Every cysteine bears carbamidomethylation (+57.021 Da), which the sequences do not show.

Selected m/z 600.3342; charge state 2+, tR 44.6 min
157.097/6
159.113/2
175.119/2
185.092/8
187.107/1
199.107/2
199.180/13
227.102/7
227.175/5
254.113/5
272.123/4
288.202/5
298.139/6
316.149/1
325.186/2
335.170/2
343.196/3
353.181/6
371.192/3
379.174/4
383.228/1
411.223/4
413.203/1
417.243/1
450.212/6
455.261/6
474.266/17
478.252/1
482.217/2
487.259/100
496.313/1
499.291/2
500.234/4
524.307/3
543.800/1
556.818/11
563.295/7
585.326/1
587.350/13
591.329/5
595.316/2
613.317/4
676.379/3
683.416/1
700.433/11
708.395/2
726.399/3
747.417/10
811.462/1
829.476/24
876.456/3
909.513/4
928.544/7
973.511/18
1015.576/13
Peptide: SPSVELLGEIR (99%)
Mods: none
Observed mass: 1198.654 Da
Stretches of unproven order: none
Identified fragments:
a2	157.097
SV-CO internal	159.113
y1	175.119
b2	185.092
SV internal	187.107
LL-CO internal	199.180
LL internal	227.175
b3-H2O	254.113
b3	272.123
y2	288.202
SVE-H2O internal	298.139
SVE internal	316.149
a4	343.196
b4-H2O	353.181
b4	371.192
PSVE internal	413.203
y3	417.243
y4	474.266
y9-H2O^2	499.291
b5	500.234
y10^2	556.818
a6	585.326
y5	587.350
precursor-H2O^2	591.329
b6	613.317
y6	700.433
b7-H2O	708.395
b7	726.399
y7-H2O	811.462
y7	829.476
y8	928.544
y9	1015.576

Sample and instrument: Sample details: run type: standard. Fragmentation: HCD. The peptides are synthetic standards.